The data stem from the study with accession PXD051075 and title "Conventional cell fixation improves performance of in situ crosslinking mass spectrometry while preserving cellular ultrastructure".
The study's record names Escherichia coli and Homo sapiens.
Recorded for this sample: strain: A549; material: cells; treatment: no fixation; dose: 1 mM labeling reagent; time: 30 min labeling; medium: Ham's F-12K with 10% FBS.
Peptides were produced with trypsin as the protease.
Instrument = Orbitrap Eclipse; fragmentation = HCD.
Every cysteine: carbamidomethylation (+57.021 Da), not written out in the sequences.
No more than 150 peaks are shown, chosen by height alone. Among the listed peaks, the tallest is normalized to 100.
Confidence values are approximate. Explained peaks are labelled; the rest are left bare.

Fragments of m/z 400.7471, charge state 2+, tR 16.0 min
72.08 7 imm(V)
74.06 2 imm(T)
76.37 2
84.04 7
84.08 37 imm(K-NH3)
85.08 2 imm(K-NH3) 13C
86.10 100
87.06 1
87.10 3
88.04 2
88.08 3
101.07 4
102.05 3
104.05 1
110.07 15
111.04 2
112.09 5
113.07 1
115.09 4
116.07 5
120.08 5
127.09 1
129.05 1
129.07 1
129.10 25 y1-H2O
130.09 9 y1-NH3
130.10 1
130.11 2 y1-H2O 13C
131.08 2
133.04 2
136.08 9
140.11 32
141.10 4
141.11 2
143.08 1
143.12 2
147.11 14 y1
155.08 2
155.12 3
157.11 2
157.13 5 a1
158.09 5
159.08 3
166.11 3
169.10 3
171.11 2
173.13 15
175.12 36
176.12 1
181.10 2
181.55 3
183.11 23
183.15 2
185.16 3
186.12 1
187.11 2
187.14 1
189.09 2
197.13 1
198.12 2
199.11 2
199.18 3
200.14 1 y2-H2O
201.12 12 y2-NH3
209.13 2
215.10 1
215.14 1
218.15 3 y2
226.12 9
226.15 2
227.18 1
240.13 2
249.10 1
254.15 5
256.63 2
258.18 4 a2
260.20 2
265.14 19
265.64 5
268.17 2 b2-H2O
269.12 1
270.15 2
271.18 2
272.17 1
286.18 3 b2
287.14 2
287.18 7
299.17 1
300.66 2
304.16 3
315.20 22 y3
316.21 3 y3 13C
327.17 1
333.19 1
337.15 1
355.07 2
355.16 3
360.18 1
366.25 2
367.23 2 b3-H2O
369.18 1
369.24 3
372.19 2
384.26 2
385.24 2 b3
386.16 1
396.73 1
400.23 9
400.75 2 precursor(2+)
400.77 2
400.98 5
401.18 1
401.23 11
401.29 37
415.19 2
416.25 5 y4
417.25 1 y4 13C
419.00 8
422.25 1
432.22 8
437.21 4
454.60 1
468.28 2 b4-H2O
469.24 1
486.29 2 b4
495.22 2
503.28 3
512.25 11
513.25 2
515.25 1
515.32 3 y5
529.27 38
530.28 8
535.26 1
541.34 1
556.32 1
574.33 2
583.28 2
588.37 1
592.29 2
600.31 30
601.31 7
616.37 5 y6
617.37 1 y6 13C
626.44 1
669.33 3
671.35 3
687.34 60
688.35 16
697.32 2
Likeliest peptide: K(prop)TVTPAK - 0.40
Measured neutral mass: 799.480 Da